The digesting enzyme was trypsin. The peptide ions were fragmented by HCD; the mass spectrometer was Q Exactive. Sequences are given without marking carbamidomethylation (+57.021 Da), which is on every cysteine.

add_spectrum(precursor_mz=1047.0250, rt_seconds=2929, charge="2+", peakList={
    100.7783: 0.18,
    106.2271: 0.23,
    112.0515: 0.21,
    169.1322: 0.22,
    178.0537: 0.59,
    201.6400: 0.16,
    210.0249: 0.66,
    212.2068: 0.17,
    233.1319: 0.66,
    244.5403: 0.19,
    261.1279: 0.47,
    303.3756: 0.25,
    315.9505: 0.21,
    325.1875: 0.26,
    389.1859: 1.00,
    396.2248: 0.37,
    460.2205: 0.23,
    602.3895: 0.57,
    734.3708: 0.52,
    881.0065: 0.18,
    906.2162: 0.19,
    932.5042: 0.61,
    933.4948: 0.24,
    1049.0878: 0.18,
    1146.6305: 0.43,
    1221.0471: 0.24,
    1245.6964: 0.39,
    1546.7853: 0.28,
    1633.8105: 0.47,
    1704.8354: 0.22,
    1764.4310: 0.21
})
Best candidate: M(ox)IQASN(deam)GEVTITNDGATILK
Confidence: 85%
Other possibilities: none in contention
PTMs: oxidation on M1 and deamidation on N6
Mass error: -0.2 ppm
Matched intensity: 55%
Residues whose order the peaks leave open: M1-I2, N6-E8, T10-I11, T12-D14, G15-K20
Explained peaks:
233.1319,a(2)
261.1279,b(2)
325.1875,b(3)-CH4SO
389.1859,b(3)
396.2248,b(4)-CH4SO
460.2205,b(4)
602.3895,y(6)
932.5042,y(9)
1146.6305,y(11)
1245.6964,y(12)
1546.7853,y(15)
1633.8105,y(16)
1704.8354,y(17)